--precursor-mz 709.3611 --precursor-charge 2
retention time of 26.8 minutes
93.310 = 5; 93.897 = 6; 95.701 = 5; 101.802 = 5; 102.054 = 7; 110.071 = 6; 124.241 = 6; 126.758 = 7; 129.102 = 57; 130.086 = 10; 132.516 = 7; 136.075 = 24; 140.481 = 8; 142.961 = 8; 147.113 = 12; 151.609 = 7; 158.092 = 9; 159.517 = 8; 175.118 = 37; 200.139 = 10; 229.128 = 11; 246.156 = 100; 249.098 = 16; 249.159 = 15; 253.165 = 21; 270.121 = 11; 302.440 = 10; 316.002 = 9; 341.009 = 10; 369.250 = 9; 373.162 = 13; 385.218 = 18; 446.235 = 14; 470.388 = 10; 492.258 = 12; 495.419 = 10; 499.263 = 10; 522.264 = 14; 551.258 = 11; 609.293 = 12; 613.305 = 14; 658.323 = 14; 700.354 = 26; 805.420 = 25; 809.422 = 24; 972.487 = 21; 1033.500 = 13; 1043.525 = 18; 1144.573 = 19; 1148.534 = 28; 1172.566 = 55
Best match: no confident match

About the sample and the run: Sample from Prevotella intermedia ATCC 25611 = DSM 20706. Experimental condition: strain: ATCC 25611; medium: brain-heart infusion and tryptic soy broth with hemin, vitamin K and cysteine; time: 24 h growth. Digestion protease: trypsin. Instrument for these spectra: Orbitrap Fusion Lumos.